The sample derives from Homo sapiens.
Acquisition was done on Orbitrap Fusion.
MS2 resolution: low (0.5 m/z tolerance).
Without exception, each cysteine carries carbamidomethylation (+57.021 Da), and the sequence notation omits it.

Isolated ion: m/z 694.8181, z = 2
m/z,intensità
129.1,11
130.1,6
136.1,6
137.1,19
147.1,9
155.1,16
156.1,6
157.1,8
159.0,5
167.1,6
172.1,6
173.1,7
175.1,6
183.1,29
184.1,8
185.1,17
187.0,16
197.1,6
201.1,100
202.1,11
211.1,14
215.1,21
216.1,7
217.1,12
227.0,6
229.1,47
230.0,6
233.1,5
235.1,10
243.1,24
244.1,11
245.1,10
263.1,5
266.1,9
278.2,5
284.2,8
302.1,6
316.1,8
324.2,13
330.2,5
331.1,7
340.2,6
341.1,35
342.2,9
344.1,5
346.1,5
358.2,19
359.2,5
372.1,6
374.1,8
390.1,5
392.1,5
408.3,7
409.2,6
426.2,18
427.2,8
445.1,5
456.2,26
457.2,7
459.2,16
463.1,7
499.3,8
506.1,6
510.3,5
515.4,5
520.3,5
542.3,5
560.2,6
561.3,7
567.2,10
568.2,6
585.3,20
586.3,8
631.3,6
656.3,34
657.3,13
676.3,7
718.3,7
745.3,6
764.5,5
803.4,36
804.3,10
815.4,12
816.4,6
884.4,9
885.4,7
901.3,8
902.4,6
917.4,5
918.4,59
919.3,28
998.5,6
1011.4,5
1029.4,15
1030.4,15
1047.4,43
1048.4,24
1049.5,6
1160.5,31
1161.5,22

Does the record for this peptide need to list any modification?
Yes, namely a heavy SILAC label on K12.

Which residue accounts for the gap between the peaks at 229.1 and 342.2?
The gap equals 113.1 and corresponds to leucine or isoleucine (L/I), which has a residue mass of 113.1.

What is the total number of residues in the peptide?
Its length is 12 residues.

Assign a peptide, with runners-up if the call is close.
EVLEDFAEDGEK[Label:13C(6)15N(2)]
Chance of being right: 99%

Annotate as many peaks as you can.
137.1	y1-H2O
155.1	y1
201.1	a2
211.1	b2-H2O
229.1	b2
266.1	y2-H2O
284.2	y2
324.2	b3-H2O or y3-NH3
341.1	y3
342.2	b3
456.2	y4
457.2	y4 13C
567.2	y5-H2O
585.3	y5
586.3	b5
656.3	y6
657.3	y6 13C
803.4	y7
901.3	y8-NH3
902.4	y8-NH3 13C
918.4	y8
919.3	y8 13C
1029.4	y9-H2O
1047.4	y9
1160.5	y10
1161.5	y10 13C

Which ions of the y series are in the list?
y1, y2, y3, y4, y5, y6, y7, y8, y9 and y10.